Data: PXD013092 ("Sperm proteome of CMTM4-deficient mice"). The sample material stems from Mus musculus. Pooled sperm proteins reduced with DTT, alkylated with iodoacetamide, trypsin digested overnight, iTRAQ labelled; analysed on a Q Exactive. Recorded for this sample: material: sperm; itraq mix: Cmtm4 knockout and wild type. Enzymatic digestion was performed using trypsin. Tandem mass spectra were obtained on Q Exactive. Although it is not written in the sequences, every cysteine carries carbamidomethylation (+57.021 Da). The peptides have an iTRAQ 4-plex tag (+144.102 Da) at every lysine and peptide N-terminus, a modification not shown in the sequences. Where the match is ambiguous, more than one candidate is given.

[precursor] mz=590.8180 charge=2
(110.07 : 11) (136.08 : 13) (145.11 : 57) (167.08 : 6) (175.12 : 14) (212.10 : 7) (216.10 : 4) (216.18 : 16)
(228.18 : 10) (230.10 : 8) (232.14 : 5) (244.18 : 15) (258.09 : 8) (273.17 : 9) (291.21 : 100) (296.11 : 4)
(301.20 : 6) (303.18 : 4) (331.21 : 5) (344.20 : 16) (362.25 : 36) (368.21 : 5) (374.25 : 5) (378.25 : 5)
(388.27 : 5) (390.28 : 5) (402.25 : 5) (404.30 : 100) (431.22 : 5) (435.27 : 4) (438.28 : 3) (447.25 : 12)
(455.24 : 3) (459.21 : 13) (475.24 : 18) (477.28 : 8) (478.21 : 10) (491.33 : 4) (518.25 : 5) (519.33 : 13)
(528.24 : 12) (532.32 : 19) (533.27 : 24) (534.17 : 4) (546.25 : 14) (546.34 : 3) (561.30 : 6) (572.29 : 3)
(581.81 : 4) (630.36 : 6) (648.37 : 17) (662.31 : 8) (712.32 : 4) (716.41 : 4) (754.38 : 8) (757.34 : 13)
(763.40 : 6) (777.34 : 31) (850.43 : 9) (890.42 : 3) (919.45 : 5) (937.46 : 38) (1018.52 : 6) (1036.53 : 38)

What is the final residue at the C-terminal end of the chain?
That is lysine (K).

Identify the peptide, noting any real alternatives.
VSSDEDLK
Confidence in the match: 99%

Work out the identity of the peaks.
tag ion (145.11) | a1 (216.18) | b1 (244.18) | y1 (291.21) | b2 (331.21) | y2 (404.30) | y3 (519.33) | b4 (533.27) | prec-H2O^2 (581.81) | y4-H2O (630.36) | y4 (648.37) | b5 (662.31) | y5 (763.40) | b6 (777.34) | y6 (850.43) | b7 (890.42) | y7-H2O (919.45) | y7 (937.46)

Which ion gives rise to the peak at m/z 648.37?
The peak at m/z 648.37 is the ion y4, which here means the last 4 residues (EDLK), charge 1+.

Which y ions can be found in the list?
y1, y2, y3, y4, y5, y6 and y7.

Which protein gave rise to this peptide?
Sorting nexin-5 (Snx5, Q9D8U8), residues 283 to 290.